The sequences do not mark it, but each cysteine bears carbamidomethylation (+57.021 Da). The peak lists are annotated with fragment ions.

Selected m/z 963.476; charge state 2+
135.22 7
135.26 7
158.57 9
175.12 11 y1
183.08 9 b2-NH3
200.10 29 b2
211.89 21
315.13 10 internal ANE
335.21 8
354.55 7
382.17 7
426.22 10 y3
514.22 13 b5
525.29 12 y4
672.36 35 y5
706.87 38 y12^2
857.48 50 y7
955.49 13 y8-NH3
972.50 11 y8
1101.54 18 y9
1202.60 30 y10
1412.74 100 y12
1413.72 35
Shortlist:
1) AQANEPLTEDGKFVNHR - 0.99
Share of listed intensity explained: 79%; Backbone bonds with an ion: 10 of 16; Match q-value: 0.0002; Observed mass: 1924.937 Da; Order not shown by the fragments: A1-Q2, A3-E5, P6-L7, G11-K12, N15-H16

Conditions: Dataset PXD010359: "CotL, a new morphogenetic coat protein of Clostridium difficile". Species of origin: Clostridioides difficile 630. The sample: strain: 630; material: spores; extract: total spore proteins, urea 8 M. Digestion enzyme: trypsin. The measurements used Q Exactive HF as the mass spectrometer and HCD for fragmentation.